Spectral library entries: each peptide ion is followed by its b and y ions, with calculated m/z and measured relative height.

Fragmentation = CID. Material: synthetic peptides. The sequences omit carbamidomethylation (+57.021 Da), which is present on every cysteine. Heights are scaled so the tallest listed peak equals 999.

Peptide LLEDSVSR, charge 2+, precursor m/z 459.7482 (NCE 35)
227.175 = 280 "b(2)"
262.151 = 50 "y(2)"
346.664 = 10 "y(6)^2"
356.218 = 50 "b(3)"
361.219 = 30 "y(3)"
403.206 = 30 "y(7)^2"
448.251 = 60 "y(4)"
471.245 = 20 "b(4)"
558.277 = 10 "b(5)"
563.278 = 180 "y(5)"
657.345 = 10 "b(6)"
692.321 = 999 "y(6)"
805.405 = 50 "y(7)"

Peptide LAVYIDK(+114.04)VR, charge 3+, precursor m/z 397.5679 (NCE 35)
175.119 = 50 "y(1)"
185.128 = 160 "b(2)"
258.666 = 40 "y(3)^2"
274.187 = 80 "y(2)"
284.197 = 30 "b(3)"
316.180 = 50 "y(4)^2"
372.722 = 60 "y(5)^2"
447.260 = 70 "b(4)"
454.253 = 150 "y(6)^2"
503.788 = 999 "y(7)^2"
516.325 = 50 "y(3)"
539.306 = 320 "y(8)^2"
560.344 = 30 "b(5)"
631.352 = 90 "y(4)"
675.371 = 10 "b(6)"
744.436 = 70 "y(5)"
907.500 = 10 "y(6)"

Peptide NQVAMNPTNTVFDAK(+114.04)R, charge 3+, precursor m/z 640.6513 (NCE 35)
209.132 = 50 "y(2)^2"
243.109 = 310 "b(2)"
244.651 = 20 "y(3)^2"
342.177 = 250 "b(3)"
375.698 = 40 "y(5)^2"
413.214 = 90 "b(4)"
417.257 = 30 "y(2)"
425.233 = 30 "y(6)^2"
475.756 = 20 "y(7)^2"
488.294 = 90 "y(3)"
532.778 = 70 "y(8)^2"
544.255 = 100 "b(5)"
583.302 = 150 "y(9)^2"
603.321 = 230 "y(4)"
631.828 = 420 "y(10)^2"
658.298 = 50 "b(6)"
688.849 = 340 "y(11)^2"
750.389 = 450 "y(5)"
754.370 = 430 "y(12)^2"
755.350 = 70 "b(7)"
789.888 = 819 "y(13)^2"
839.422 = 999 "y(14)^2"
849.458 = 60 "y(6)"
856.398 = 30 "b(8)"
873.417 = 50 "b(15)^2"
903.452 = 260 "y(15)^2"
950.505 = 50 "y(7)"
970.441 = 20 "b(9)"
1064.548 = 40 "y(8)"
1071.489 = 20 "b(10)"
1262.649 = 20 "y(10)"

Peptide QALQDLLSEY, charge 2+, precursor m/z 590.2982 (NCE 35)
182.081 = 140 "y(1)"
311.124 = 50 "y(2)"
313.187 = 20 "b(3)"
398.156 = 519 "y(3)"
441.246 = 80 "b(4)"
511.240 = 320 "y(4)"
556.273 = 50 "b(5)"
624.324 = 20 "y(5)"
669.357 = 270 "b(6)"
739.351 = 60 "y(6)"
782.441 = 999 "b(7)"
867.409 = 20 "y(7)"
869.473 = 140 "b(8)"
980.494 = 70 "y(8)"
998.515 = 440 "b(9)"

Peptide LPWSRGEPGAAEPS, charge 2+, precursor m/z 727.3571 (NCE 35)
203.103 = 10 "y(2)"
332.145 = 20 "y(3)"
397.223 = 10 "b(3)"
526.270 = 40 "b(10)^2"
561.788 = 100 "b(11)^2"
622.289 = 70 "y(12)^2"
626.309 = 879 "b(12)^2"
628.294 = 589 "y(7)"
640.357 = 50 "b(5)"
670.815 = 50 "y(13)^2"
674.836 = 200 "b(13)^2"
697.378 = 20 "b(6)"
814.358 = 10 "y(9)"
826.421 = 829 "b(7)"
923.473 = 30 "b(8)"
980.495 = 30 "b(9)"
1051.532 = 150 "b(10)"
1057.491 = 30 "y(11)"
1122.569 = 220 "b(11)"
1243.570 = 40 "y(12)"
1251.612 = 999 "b(12)"

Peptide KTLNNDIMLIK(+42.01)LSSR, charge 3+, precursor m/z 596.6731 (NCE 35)
175.119 = 20 "y(1)"
262.151 = 380 "y(2)"
316.690 = 40 "y(5)^2"
349.183 = 280 "y(3)"
373.232 = 80 "y(6)^2"
400.219 = 10 "b(7)^2"
429.774 = 100 "y(7)^2"
457.277 = 10 "b(4)"
462.267 = 350 "y(4)"
465.739 = 70 "b(8)^2"
495.294 = 50 "y(8)^2"
522.281 = 120 "b(9)^2"
551.836 = 20 "y(9)^2"
571.320 = 20 "b(5)"
578.823 = 310 "b(10)^2"
632.373 = 290 "y(5)"
663.876 = 310 "b(11)^2"
686.347 = 30 "b(6)"
720.418 = 440 "b(12)^2"
745.457 = 190 "y(6)"
763.934 = 999 "b(13)^2"
799.431 = 70 "b(7)"
807.450 = 130 "b(14)^2"
858.541 = 50 "y(7)"
930.471 = 90 "b(8)"
989.581 = 30 "y(8)"
1043.555 = 90 "b(9)"
1156.639 = 50 "b(10)"

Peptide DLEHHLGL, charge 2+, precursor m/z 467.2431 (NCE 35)
189.123 = 240 "y(2)"
229.118 = 320 "b(2)"
288.666 = 30 "y(5)^2"
302.207 = 180 "y(3)"
316.643 = 50 "b(5)^2"
353.188 = 200 "y(6)^2"
358.161 = 170 "b(3)"
373.185 = 430 "b(6)^2"
401.696 = 999 "b(7)^2"
409.730 = 819 "y(7)^2"
439.266 = 609 "y(4)"
495.220 = 90 "b(4)"
576.325 = 480 "y(5)"
632.279 = 529 "b(5)"
705.368 = 609 "y(6)"
745.363 = 440 "b(6)"
802.384 = 140 "b(7)"